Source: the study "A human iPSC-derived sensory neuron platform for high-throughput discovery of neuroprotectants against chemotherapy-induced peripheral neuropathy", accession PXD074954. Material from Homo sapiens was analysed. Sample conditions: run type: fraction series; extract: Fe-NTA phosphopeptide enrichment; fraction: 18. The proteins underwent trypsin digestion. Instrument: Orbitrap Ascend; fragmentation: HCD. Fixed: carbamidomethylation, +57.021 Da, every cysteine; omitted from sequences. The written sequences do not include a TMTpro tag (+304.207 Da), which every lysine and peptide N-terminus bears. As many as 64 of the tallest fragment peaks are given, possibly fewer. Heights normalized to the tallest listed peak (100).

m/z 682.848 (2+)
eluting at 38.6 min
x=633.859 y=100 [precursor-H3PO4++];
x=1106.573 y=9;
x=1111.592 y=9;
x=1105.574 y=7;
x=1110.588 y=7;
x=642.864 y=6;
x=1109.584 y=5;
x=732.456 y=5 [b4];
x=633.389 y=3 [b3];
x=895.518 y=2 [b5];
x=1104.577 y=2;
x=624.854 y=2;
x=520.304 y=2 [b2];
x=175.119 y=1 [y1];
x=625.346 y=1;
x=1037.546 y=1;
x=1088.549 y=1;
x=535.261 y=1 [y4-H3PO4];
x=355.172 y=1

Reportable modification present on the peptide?
Yes, report phosphorylation on S7.

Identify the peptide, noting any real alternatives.
SQLVYQS[+79.9663]R (near certain)

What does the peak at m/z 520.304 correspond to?
The identity of the m/z 520.304 peak is b2: the first 2 residues (SQ), charge 1+.

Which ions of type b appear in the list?
b2, b3, b4 and b5.